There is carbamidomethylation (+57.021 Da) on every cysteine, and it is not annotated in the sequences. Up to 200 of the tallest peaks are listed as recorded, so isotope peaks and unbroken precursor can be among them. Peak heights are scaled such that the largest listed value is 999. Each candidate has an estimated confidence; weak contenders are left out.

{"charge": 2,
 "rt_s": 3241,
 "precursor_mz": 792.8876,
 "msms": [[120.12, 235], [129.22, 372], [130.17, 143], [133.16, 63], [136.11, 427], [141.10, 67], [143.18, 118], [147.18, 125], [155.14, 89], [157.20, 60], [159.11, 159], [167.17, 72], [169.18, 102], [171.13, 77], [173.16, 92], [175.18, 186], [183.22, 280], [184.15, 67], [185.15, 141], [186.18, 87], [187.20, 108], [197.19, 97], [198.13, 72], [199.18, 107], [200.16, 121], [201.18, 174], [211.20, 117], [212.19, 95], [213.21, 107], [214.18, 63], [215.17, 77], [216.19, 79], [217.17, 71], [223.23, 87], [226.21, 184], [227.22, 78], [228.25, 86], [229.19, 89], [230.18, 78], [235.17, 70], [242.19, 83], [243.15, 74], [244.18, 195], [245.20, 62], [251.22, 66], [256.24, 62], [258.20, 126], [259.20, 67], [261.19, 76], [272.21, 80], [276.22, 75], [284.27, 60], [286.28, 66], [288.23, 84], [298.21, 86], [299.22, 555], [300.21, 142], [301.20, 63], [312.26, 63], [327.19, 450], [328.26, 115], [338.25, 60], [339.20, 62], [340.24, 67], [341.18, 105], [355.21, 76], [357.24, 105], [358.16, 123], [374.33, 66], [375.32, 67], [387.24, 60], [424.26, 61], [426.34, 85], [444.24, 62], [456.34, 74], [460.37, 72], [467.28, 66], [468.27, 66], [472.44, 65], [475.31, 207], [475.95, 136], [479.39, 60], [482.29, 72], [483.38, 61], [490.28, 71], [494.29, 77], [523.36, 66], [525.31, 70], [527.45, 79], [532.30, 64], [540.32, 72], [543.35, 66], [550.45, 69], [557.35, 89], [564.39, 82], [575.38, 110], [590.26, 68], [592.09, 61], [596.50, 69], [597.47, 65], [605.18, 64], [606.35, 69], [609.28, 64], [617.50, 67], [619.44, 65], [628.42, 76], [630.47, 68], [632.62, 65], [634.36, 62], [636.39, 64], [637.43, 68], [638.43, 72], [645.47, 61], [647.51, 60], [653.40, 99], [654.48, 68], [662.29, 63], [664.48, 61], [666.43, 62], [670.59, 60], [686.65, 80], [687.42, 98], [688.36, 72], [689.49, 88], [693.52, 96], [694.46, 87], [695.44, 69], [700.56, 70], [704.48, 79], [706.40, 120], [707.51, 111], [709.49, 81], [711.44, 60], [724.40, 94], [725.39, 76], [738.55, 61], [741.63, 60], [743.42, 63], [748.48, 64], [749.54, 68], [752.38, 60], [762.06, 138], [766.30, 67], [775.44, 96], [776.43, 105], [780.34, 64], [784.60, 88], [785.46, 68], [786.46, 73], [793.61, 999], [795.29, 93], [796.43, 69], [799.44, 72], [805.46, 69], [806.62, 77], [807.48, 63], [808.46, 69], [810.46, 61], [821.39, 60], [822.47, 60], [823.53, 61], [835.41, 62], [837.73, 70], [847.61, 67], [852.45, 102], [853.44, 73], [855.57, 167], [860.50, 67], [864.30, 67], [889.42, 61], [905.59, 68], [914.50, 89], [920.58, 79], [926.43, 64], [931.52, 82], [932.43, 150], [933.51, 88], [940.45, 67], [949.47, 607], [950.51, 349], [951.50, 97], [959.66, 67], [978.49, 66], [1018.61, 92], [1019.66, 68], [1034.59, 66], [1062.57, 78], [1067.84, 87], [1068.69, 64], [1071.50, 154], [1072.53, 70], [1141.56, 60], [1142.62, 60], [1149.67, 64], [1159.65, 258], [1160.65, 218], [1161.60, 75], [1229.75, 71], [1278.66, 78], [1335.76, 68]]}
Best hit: YYVPLPGASFDNNK, 0.99
Modifications: none; Chemical formula: C74H105N17O22; Bond coverage: 12 of 13; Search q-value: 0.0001; Protein: beta-N-acetylhexosaminidase (A0A913XA06); Location: 791-804; Species: Exaiptasia diaphana; Order not shown by the fragments: none
Peak annotations: y1 +K 147.18 | y2 +N 261.19 | y3 +N 375.32 | y4 +D 490.28 | y5 +F 637.43 | y6 +S 724.40 | y7 +A 795.29 | y8 +G 852.45 | y9 +P 949.47 | y9 2+ 475.31 | y10 +L 1062.57 | y11 +P 1159.65 | b2 +YY 327.19 | b3 +V 426.34 | b4 +P 523.36 | b5 +L 636.39 | y1-H2O 129.22 | y2-NH3 244.18 | a2 299.22 | imm(F) 120.12 | y9 13C 950.51 | y11 13C 1160.65

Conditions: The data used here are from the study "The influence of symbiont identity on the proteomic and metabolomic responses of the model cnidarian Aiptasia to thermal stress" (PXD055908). Sample: Exaiptasia diaphana. The sample: material: host tissue fraction (symbionts removed). The proteins were cleaved with trypsin. Note that the data were acquired on Orbitrap Fusion Lumos with HCD fragmentation. Low-resolution MS/MS; allow 0.5 m/z on fragment masses.